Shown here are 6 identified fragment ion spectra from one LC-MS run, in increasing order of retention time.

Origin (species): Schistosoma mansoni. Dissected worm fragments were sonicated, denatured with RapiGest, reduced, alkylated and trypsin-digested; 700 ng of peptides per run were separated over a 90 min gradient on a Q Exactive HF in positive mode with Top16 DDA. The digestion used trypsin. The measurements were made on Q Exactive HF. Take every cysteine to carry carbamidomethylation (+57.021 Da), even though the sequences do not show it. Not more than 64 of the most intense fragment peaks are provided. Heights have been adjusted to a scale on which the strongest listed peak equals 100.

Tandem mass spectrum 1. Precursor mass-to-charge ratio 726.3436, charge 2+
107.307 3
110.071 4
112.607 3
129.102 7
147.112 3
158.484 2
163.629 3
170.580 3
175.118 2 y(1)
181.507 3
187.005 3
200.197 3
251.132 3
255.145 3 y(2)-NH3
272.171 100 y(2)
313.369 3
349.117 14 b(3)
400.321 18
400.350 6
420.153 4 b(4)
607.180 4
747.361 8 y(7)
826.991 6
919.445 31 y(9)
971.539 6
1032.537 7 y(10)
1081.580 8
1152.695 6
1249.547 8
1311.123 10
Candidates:
  NSM(ox)ALTAASTTDPR (confidence 90%)
Error: +0.3 ppm
Explained intensity: 60%

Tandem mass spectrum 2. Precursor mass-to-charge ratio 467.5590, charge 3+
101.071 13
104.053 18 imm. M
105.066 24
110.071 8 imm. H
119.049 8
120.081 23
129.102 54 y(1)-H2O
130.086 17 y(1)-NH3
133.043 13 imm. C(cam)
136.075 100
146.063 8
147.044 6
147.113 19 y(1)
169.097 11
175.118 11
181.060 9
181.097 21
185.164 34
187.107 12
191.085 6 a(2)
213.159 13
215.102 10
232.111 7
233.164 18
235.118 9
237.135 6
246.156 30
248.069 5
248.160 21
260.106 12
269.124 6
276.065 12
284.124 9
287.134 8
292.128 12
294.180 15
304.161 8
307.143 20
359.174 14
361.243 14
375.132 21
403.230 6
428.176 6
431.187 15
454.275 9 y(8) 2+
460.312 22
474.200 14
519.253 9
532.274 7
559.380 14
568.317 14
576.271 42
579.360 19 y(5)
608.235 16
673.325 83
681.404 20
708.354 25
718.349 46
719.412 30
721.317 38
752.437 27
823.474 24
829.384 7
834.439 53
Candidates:
  MSCDTINPHVVK (confidence 90%)
Error: -2.6 ppm
Explained intensity: 13%
Likely co-fragmented peptide: VDCVVITK [z=2] - 215.102 b(2); 248.160 y(2); 361.243 y(3); 375.132 b(3); 460.312 y(4); 474.200 b(4); 559.380 y(5); 719.412 y(6); 834.439 y(7)

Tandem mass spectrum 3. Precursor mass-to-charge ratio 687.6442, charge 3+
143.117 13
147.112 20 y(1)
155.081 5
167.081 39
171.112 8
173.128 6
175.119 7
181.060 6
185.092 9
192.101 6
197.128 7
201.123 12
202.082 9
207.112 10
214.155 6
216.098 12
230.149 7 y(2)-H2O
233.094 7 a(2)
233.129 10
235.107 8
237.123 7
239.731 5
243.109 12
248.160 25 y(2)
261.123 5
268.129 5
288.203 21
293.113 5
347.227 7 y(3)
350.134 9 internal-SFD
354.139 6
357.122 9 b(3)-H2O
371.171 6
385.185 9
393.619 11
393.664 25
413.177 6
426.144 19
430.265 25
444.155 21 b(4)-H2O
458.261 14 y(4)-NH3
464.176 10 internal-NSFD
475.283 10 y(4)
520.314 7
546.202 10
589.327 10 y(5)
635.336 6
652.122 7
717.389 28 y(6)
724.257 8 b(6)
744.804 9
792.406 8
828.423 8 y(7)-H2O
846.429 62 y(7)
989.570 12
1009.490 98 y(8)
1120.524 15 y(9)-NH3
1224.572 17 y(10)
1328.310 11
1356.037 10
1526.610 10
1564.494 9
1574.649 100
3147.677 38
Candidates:
  EMNSFDISQYEQNQVTK (confidence 99%)
Error: -2.4 ppm
Explained intensity: 40%
Species: Schistosoma mansoni

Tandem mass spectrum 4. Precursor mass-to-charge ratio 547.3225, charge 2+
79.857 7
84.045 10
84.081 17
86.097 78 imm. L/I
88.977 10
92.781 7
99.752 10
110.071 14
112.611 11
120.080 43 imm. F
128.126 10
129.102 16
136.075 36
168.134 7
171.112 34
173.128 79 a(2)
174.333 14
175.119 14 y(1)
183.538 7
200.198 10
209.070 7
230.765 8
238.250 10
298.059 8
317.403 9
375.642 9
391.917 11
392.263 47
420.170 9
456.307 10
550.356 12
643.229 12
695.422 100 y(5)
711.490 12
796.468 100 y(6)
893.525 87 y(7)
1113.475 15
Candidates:
  SLPTFIFLR (confidence 95%)
Error: -2.5 ppm
Explained intensity: 56%
Species: Schistosoma mansoni

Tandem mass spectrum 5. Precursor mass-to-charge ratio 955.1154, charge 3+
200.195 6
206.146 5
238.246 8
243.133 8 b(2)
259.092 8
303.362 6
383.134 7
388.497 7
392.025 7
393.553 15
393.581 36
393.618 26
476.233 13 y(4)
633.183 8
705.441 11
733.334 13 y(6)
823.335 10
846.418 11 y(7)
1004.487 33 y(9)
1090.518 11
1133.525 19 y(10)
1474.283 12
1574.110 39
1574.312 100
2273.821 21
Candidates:
  LEM(ox)EKEELQAALEEAESALEQEEAK (confidence 90%)
Error: -3.0 ppm
Explained intensity: 22%

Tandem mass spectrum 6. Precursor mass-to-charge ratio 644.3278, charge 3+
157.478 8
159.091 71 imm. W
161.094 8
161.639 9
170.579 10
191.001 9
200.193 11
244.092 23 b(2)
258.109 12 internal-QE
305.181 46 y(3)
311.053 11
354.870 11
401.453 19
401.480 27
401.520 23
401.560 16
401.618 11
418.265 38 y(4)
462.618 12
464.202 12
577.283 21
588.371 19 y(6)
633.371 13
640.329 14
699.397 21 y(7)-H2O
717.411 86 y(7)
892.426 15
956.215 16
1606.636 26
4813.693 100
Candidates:
  DQEQSVLDWIEAVLGTK (confidence 90%)
Error: -3.5 ppm
Explained intensity: 44%